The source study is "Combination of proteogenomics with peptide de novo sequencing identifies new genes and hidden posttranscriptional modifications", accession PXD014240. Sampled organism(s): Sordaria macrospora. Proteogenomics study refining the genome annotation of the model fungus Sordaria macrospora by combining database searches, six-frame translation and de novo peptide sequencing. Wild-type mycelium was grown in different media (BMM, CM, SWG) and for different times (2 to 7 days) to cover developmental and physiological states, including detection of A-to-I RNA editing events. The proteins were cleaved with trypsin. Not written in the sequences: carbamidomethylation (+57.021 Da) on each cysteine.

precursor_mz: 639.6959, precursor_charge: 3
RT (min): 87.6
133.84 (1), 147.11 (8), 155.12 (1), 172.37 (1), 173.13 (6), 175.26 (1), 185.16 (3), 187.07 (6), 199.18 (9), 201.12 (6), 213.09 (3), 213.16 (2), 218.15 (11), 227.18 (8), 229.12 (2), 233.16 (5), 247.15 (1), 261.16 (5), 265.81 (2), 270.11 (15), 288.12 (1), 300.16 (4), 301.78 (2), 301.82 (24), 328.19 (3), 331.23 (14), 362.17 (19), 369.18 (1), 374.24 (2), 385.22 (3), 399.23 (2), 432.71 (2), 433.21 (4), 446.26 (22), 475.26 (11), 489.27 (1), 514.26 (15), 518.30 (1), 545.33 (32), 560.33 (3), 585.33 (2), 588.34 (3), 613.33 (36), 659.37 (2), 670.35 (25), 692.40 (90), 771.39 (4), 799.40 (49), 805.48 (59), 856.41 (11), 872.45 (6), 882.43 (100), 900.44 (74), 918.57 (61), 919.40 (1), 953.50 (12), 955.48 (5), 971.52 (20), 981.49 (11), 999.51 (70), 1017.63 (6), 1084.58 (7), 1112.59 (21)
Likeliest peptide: RVEEVGETVLLFVDLAK
Posterior probability: 0.99
Monoisotopic mass: 1916.0619 Da
Mass error: +2.1 ppm
Backbone bonds with an ion: 14 of 16
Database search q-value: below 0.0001
From protein: Phosphoribosylformylglycinamidine synthase (SMACR_03769, A0A8S8ZIR4)
Species: Sordaria macrospora
Observed mass: 1916.066 Da
Residues whose order the peaks leave open: R1-E3
Fragment assignments: 147.11 = y(1), 218.15 = y(2), 331.23 = y(3), 446.26 = y(4), 545.33 = y(5), 692.40 = y(6), 805.48 = y(7), 918.57 = y(8), 1017.63 = y(9), 385.22 = b(3), 514.26 = b(4), 613.33 = b(5), 670.35 = b(6), 799.40 = b(7), 900.44 = b(8), 999.51 = b(9), 1112.59 = b(10), 201.12 = y(2)-NH3, 882.43 = b(8)-H2O, 981.49 = b(9)-H2O, 771.39 = a(7), 872.45 = a(8), 971.52 = a(9), 185.16 = internal VL-CO, 187.07 = internal GE, 199.18 = internal LL-CO, 213.16 = internal VL, 227.18 = internal LL, 229.12 = internal VE, 233.16 = internal LF-CO, 247.15 = internal FV, 261.16 = internal LF, 270.11 = internal GET-H2O, 288.12 = internal GET, 300.16 = internal DLA, 328.19 = internal VDL, 362.17 = internal FVD, 374.24 = internal LLF, 475.26 = internal LFVD